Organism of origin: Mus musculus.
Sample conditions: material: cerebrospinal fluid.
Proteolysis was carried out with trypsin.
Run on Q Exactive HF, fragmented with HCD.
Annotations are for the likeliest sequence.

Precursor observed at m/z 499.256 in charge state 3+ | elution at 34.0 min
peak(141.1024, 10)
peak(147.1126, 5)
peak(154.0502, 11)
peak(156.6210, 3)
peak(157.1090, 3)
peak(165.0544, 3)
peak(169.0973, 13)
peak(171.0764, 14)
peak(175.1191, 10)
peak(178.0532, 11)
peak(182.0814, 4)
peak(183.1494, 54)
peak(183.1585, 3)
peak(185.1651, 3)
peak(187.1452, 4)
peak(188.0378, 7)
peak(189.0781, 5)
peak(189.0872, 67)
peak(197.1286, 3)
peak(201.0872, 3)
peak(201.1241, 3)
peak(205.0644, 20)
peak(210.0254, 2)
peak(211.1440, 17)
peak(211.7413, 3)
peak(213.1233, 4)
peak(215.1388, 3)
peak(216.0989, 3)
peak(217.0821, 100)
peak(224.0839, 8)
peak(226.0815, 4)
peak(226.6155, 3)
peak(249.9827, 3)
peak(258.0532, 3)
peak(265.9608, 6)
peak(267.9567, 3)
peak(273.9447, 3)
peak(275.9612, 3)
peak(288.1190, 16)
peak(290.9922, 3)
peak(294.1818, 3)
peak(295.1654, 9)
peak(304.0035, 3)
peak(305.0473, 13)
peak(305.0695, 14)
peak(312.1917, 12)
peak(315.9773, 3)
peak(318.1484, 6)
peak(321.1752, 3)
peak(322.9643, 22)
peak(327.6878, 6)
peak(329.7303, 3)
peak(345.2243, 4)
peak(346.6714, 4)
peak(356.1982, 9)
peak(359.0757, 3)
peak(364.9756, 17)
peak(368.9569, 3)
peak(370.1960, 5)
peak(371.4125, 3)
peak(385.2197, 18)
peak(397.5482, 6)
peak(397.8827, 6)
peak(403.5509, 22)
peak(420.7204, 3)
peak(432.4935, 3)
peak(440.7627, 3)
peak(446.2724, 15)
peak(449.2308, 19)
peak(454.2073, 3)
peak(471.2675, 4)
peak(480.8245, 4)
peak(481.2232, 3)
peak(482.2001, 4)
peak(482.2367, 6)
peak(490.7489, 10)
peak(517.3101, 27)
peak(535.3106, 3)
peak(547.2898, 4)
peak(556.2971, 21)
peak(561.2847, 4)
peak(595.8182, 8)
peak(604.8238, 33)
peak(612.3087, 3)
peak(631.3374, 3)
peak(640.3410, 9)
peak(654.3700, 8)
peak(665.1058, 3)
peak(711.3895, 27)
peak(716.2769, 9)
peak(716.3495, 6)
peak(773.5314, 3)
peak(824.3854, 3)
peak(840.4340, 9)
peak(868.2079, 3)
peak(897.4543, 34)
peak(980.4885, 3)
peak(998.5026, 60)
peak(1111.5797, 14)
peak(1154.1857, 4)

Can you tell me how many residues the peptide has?
The peptide has 15 residues.

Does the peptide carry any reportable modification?
Modifications to report: none.

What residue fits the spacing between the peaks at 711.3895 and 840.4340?
The match is glutamate (E): gap 129.0445, residue mass 129.0426.

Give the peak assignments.
175.1191,y1
345.2243,y3
446.2724,y4
517.3101,y5
654.3700,y6
327.6878,y6++
711.3895,y7
356.1982,y7++
840.4340,y8
420.7204,y8++
897.4543,y9
449.2308,y9++
998.5026,y10
1111.5797,y11
556.2971,y11++
604.8238,y12++
403.5509,y12+++
640.3410,y13++
217.0821,b2
288.1190,b3
157.1090,y1-H2O
980.4885,y10-H2O
490.7489,y10-H2O++
547.2898,y11-H2O++
595.8182,y12-H2O++
631.3374,y13-H2O++
824.3854,b9-H2O
481.2232,b10-H2O++
189.0872,a2
141.1024,int. AP-CO
169.0973,int. AP
183.1494,int. PI-CO
187.1452,int. IT-CO
197.1286,int. IT-H2O
201.0872,int. EA
211.1440,int. PI
215.1388,int. IT
294.1818,int. PIT-H2O
312.1917,int. PIT

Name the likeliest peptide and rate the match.
SEAPITGEGHATGIR (prob. 99%)